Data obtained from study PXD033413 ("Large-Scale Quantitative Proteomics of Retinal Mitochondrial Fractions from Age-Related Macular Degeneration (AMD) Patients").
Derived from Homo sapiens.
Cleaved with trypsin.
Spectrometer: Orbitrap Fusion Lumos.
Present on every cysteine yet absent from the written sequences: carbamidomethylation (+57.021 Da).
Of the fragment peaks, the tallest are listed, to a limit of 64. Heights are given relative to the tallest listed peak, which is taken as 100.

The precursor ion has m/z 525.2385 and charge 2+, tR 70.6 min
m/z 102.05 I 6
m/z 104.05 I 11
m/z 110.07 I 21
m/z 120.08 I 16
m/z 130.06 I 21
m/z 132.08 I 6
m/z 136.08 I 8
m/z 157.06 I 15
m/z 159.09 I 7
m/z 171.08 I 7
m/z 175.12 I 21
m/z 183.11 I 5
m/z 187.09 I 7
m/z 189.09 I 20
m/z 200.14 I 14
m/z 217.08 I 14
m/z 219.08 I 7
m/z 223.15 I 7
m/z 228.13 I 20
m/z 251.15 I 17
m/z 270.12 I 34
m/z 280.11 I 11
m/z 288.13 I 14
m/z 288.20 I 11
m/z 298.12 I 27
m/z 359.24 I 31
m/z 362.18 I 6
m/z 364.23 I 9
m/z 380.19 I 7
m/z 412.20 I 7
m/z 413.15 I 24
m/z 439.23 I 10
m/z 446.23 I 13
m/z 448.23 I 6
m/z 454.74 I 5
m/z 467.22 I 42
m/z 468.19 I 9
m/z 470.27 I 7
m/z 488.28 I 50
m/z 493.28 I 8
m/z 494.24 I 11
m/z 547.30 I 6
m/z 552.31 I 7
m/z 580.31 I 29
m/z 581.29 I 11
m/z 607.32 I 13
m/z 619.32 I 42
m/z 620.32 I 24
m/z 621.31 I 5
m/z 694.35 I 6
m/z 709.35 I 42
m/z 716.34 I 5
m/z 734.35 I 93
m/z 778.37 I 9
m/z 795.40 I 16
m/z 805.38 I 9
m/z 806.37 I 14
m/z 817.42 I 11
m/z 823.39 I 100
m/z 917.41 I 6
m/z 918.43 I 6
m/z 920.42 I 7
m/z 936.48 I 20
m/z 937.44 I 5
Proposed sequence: EWDMEALR
Confidence: near certain
Next best: none in contention
Mass error: -2.2 ppm
Taxon: Homo sapiens
Order not shown by the fragments: none
Interpreted peaks: 102.05 [a1]; 104.05 [imm. M]; 159.09 [imm. W]; 175.12 [y1]; 288.13 [a2]; 288.20 [y2]; 298.12 [b2-H2O]; 359.24 [y3]; 413.15 [b3-H2O]; 470.27 [y4-H2O]; 488.28 [y4]; 619.32 [y5]; 716.34 [y6-H2O]; 734.35 [y6]; 920.42 [y7]